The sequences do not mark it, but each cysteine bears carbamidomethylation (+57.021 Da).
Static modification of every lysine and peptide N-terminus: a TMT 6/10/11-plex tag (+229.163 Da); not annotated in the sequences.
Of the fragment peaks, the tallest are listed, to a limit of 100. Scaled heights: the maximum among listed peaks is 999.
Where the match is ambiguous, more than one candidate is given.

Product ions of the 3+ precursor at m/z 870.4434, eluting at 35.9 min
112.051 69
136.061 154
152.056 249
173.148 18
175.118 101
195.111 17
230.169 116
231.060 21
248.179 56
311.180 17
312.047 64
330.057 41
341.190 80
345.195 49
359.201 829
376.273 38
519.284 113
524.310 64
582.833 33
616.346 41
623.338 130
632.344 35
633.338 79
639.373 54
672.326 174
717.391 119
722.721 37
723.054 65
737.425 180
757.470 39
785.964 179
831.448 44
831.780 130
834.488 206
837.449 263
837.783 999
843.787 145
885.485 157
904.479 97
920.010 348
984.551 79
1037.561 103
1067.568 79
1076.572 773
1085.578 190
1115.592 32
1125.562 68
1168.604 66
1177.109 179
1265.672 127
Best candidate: DGKYDLDFKS[+79.9663]PTDPSR via the M+1 peak
ID confidence: 80%
Measured neutral mass: 2608.308 Da (M+1 peak)
Interpreted peaks: 175.12 y1, 230.17 whole tag, 341.19 y3-H2O, 345.20 b1, 359.20 y3, 519.28 b5++, 623.34 y9-H3PO4++, 633.34 b7++, 672.33 y6, 837.45 prec-H3PO4+++, 837.78 prec-H3PO4+++ isotope, 920.01 b10-H3PO4++, 1037.56 b5, 1076.57 b13-H3PO4++, 1125.56 b13++, 1265.67 b7

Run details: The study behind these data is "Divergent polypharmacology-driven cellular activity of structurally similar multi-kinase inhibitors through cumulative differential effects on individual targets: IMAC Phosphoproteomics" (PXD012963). The sample derives from Homo sapiens. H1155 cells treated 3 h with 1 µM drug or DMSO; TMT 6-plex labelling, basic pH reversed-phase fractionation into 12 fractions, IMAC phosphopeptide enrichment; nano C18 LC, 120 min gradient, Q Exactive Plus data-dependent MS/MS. Sample details: strain: NCI-H1155; material: cells; health: lung cancer cell line; dose: 1 µM; time: 3 h; extract: IMAC phosphopeptide enrichment; tmt channels: DMSO vehicle, foretinib, cabozantinib (duplicates each). Proteins were cut into peptides with trypsin.